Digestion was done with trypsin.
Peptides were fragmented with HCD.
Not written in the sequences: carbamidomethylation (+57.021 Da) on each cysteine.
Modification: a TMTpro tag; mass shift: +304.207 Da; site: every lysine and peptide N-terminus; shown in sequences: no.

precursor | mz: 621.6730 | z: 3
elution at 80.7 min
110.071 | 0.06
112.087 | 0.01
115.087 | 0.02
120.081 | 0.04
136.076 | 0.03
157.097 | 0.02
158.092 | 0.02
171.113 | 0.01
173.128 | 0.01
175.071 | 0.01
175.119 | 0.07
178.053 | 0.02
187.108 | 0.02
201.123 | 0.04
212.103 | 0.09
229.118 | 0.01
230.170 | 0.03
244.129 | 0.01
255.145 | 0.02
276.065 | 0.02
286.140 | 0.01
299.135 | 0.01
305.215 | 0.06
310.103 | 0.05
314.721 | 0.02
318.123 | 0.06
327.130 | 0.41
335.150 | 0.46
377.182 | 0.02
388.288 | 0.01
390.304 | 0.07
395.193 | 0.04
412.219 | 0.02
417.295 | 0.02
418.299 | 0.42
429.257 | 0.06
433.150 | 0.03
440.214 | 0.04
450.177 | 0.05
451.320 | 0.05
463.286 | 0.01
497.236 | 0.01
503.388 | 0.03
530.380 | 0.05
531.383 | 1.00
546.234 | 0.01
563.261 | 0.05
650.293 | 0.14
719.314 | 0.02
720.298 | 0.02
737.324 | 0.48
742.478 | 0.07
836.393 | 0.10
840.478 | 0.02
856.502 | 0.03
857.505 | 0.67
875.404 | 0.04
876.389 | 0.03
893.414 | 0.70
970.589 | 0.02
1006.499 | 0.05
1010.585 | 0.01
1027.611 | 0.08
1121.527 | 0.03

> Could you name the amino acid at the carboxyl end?
R (arginine).

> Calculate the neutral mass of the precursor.
(m/z − 1.00728) × 3 = 1861.997 Da.

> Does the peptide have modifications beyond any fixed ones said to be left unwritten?
No.

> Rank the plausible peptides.
ILPNDIGVSSLDCR (0.99)

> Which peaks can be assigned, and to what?
- imm R-NH3, 112.087
- internal GV, 157.097
- y1-NH3, 158.092
- internal IG, 171.113
- internal SL-CO, 173.128
- internal SS, 175.071
- y1, 175.119
- internal VS, 187.108
- internal SL, 201.123
- internal PN, 212.103
- internal DI, 229.118
- internal GVS, 244.129
- internal DC, 276.065
- internal DIG, 286.140
- whole tag, 305.215
- y2-NH3, 318.123
- internal PND, 327.130
- y2, 335.150
- a1, 390.304
- b1, 418.299
- y3-NH3, 433.150
- internal LPND, 440.214
- y3, 450.177
- internal PNDIG, 497.236
- a2, 503.388
- b2, 531.383
- y4-NH3, 546.234
- y4, 563.261
- y5, 650.293
- y6-H2O, 719.314
- y6-NH3, 720.298
- y6, 737.324
- b4, 742.478
- y7, 836.393
- b5-NH3, 840.478
- b5, 857.505
- y8-H2O, 875.404
- y8-NH3, 876.389
- y8, 893.414
- b6, 970.589
- y9, 1006.499
- b7-NH3, 1010.585
- b7, 1027.611
- y10, 1121.527